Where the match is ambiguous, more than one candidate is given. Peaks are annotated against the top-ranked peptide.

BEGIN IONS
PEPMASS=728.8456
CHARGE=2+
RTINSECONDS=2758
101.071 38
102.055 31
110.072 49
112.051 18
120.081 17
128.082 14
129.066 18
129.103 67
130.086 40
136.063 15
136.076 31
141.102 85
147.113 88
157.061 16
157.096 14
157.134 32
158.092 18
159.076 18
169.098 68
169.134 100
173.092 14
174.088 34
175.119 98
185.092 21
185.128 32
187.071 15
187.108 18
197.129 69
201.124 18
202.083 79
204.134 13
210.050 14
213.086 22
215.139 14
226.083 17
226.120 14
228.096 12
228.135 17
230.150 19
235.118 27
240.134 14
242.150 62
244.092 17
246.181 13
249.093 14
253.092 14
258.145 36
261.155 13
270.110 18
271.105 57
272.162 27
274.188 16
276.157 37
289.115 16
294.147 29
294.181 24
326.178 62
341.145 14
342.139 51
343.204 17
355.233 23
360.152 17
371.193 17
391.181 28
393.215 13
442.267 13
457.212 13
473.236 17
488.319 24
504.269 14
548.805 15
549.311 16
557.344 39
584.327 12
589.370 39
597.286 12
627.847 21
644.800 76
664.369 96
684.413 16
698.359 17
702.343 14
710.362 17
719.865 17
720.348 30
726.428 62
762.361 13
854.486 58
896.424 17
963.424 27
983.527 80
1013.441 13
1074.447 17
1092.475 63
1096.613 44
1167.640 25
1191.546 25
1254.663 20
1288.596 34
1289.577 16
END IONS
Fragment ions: 147.113 (y1), 276.157 (y2), 391.181 (y3), 504.269 (y4), 720.348 (y6), 963.424 (y8), 1092.475 (y9), 1191.546 (y10), 1288.596 (y11), 644.800 (y11(2+)), 169.098 (b2), 129.103 (y1-H2O), 130.086 (y1-NH3), 258.145 (y2-H2O), 702.343 (y6-H2O), 1074.447 (y9-H2O), 141.102 (a2), 102.055 (Imm-E)
Proposed sequence: PAPVENESEIDEK (confidence 0.99)
Modifications: none
Chemical formula: C61H97N15O26
Calculated monoisotopic mass: 1455.6729 Da
Intensity explained: 26%
Source protein: Pre-mRNA-splicing factor 18 (prp-18, O45431)
Protein positions: 72-84
Taxon: Caenorhabditis elegans
Order taken from the database: P1-A2, N6-E7, S8-E9

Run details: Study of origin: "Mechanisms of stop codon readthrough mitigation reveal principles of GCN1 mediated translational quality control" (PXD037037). The study's record names Caenorhabditis elegans and Homo sapiens. Digest: trypsin. The instrument was Q Exactive HF, and the fragmentation method was HCD.